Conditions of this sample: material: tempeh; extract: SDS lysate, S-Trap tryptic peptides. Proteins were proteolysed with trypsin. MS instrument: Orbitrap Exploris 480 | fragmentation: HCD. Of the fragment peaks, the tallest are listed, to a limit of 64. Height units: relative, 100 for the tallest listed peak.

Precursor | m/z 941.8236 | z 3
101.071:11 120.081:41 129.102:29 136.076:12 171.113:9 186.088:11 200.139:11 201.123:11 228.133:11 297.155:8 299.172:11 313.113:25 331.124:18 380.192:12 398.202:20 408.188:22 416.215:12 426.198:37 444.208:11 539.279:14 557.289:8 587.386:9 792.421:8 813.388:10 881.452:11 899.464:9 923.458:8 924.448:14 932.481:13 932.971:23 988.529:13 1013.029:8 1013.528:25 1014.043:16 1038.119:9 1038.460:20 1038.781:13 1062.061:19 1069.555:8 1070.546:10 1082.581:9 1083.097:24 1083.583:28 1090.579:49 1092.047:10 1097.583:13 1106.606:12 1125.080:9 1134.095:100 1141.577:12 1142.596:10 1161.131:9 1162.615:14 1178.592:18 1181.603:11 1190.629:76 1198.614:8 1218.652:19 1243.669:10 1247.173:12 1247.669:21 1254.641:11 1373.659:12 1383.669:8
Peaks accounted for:
- 587.386: y5
- 1106.606: y10
- 1243.669: y11
- 881.452: y15^2+
- 988.529: y17^2+
- 1062.061: y18^2+
- 1090.579: y19^2+
- 1134.095: y20^2+
- 1190.629: y21^2+
- 1247.173: y22^2+
- 331.124: b4
- 444.208: b5
- 557.289: b6
- 129.102: y1-H2O
- 200.139: y2-H2O
- 201.123: y2-NH3
- 1125.080: y20-H2O^2+
- 1181.603: y21-H2O^2+
- 313.113: b4-H2O
- 426.198: b5-H2O
- 539.279: b6-H2O
- 416.215: a5
- 380.192: LEH internal
- 101.071: imm. Q
- 120.081: imm. F
- 1247.669: y22^2+ isotope
Ranked matches: {"EGGSILSGFTLEFLEHAFSVDKQIAK": "90%"}
Modified residues: none
Molecular formula: C129H199N31O40
Precursor mass error: -0.0 ppm
Explained intensity: 54%
Backbone bonds with an ion: 10 of 25
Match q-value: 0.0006
Neutral mass: 2822.449 Da